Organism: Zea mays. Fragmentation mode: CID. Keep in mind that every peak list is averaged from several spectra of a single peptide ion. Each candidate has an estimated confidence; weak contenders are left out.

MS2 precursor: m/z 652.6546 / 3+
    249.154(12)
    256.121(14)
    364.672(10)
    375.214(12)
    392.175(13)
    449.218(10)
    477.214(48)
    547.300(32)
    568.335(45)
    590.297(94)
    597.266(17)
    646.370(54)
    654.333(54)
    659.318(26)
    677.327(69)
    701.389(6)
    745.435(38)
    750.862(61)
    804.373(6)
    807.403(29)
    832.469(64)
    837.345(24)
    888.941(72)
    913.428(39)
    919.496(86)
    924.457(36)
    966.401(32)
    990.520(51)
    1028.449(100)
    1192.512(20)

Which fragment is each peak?
375.214 is y3 +IDK, 547.300 is y5 +TA, 646.370 is y6 +V, 745.435 is y7 +V, 832.469 is y8 +S, 919.496 is y9 +S, 990.520 is y10 +A, 477.214 is b6, 590.297 is b7 +I, 677.327 is b8 +S, 837.345 is b9 +C[+57.0215], 966.401 is b10 +E, 659.318 is b8-18, 449.218 is a6

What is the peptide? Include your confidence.
  HGAGPGISC[+57.0215]EASSVVTAIDK (99%)

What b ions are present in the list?
b6, b7, b8, b9 and b10.

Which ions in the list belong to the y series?
y3, y5, y6, y7, y8, y9 and y10.

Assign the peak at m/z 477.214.
Ion: b6. m/z: 477.214. Corresponds to the first 6 residues (HGAGPG), charge 1+.